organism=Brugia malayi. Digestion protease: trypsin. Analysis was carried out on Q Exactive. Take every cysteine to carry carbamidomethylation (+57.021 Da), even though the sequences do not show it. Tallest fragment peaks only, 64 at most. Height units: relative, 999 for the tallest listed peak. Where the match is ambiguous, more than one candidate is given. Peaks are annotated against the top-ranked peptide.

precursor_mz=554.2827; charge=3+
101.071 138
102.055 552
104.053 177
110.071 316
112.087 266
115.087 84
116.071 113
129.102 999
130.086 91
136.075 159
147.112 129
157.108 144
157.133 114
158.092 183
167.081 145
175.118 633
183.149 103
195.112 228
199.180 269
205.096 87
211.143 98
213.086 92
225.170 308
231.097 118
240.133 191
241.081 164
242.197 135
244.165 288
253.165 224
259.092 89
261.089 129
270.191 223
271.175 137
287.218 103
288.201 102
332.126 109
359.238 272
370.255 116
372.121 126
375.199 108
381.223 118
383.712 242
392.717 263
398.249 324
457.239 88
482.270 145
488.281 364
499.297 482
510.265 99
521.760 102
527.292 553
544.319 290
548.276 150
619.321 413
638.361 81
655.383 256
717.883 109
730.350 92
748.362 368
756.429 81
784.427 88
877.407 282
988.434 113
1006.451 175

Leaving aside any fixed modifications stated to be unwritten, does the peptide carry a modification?
No, none to report.

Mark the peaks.
175.118 y1 +R, 288.201 y2 +L, 359.238 y3 +A, 488.281 y4 +E, 619.321 y5 +M, 748.362 y6 +E, 877.407 y7 +E, 1006.451 y8 +E, 270.191 b2 +RL, 398.249 b3 +Q, 527.292 b4 +E, 655.383 b5 +K, 784.427 b6 +E, 392.717 b6++, 457.239 b7++ +E, 521.760 b8++ +E, 157.108 y1-H2O, 158.092 y1-NH3, 271.175 y2-NH3, 730.350 y6-H2O, 988.434 y8-H2O, 253.165 b2-NH3, 381.223 b3-NH3, 510.265 b4-NH3, 638.361 b5-NH3, 383.712 b6-H2O++, 242.197 a2, 370.255 a3, 499.297 a4, 756.429 a6, 548.276 parent-H2O+++, 231.097 int. EE-CO, 241.081 int. EE-H2O, 259.092 int. EE, 261.089 int. EM, 332.126 int. MEA, 101.071 imm. Q, 102.055 imm. E, 104.053 imm. M, 112.087 imm. R-NH3

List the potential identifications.
- RLQEKEEEMEALR (confidence 0.99)

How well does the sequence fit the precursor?
The theoretical m/z is 554.2823, which gives an error of +0.8 ppm.

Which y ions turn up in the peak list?
y1, y2, y3, y4, y5, y6, y7 and y8.

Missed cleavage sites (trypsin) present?
No cut occurred after R1 and K5, so the count is 2.